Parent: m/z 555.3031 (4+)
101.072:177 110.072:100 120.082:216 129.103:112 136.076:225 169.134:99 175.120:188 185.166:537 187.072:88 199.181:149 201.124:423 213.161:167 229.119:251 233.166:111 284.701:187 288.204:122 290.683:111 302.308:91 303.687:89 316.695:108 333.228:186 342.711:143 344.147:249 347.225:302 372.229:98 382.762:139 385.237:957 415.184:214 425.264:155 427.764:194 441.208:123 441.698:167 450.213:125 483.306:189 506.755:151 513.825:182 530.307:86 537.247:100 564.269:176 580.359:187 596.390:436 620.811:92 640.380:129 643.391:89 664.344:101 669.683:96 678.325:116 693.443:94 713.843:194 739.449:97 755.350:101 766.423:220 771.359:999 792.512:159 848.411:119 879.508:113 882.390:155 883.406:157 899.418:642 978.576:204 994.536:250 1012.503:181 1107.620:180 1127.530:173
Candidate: VLNRLPVADLDIQGC(cam)EHLR
Certainty: confident, 99%
Molecular formula: C95H160N30O29S
Monoisotopic mass: 2217.1688 Da
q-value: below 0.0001
From protein: NLR family pyrin domain containing 13 (NLRP13, G3MYV6)
Residues: 598-616
Taxon: Bos taurus
Fragment ions: Imm-Q = 101.072, Imm-H = 110.072, y1 = 175.120, a2 = 185.166, int. AD = 187.072, int. DL-CO = 201.124, b2 = 213.161, int. DL = 229.119, y2 = 288.204, int. DLD = 344.147, b6^2 = 347.225, int. ADLD = 415.184, y3 = 425.264, y7-H2O^2 = 441.208, y7-NH3^2 = 441.698, y7^2 = 450.213, b4 = 483.306, y8^2 = 506.755, y9^2 = 564.269, b5 = 596.390, y10^2 = 620.811, y11^2 = 678.325, b6 = 693.443, y12^2 = 713.843, y6 = 771.359, b7 = 792.512, y7-NH3 = 882.390, y7 = 899.418, b9 = 978.576, y8 = 1012.503, y9 = 1127.530

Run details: Species sampled: Bos taurus. Experimental condition: material: in vitro matured oocytes (pool of 200). Proteolysis: trypsin. The measurements were made on Q Exactive.